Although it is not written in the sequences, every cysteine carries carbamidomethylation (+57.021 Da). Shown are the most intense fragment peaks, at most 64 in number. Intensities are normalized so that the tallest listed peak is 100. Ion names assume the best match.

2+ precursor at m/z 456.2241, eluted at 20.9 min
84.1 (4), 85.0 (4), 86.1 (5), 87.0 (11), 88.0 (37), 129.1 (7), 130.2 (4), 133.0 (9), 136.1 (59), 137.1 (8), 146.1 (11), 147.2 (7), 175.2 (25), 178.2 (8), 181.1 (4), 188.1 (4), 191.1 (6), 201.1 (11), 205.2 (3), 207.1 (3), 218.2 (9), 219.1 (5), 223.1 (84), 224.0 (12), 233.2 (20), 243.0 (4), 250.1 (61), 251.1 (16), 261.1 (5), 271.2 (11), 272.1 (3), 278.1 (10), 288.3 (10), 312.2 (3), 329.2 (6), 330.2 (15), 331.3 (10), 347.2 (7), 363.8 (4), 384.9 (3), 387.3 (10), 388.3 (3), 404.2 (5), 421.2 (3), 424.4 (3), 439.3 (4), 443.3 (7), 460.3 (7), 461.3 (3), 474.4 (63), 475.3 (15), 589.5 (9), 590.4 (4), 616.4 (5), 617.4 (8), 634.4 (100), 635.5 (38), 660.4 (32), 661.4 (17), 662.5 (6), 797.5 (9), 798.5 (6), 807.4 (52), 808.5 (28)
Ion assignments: 175.2 -> y1; 288.3 -> y2; 387.3 -> y3; 474.4 -> y4; 634.4 -> y5; 797.5 -> y6; 278.1 -> b2; 271.2 -> y2-NH3; 616.4 -> y5-H2O; 617.4 -> y5-NH3; 261.1 -> b2-NH3; 421.2 -> b3-NH3; 87.0 -> a1; 250.1 -> a2; 86.1 -> imm. L/I; 136.1 -> imm. Y; 388.3 -> y3 13C; 475.3 -> y4 13C; 635.5 -> y5 13C; 798.5 -> y6 13C
Suggested sequence: NYCSVIR (0.99)
PTMs: only the fixed ones
Formula: C38H62N12O12S
Calculated monoisotopic mass: 910.4331 Da
Error: +0.6 ppm
Bond coverage: 6 of 6
Neutral mass: 910.434 Da

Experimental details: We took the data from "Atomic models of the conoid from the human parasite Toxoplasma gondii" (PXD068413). The sample analysed here came from Toxoplasma gondii. The protease here was trypsin. The mass spectrometer used for acquisition was Orbitrap Eclipse. Fragments were measured at unit resolution, so match them within 0.5 m/z.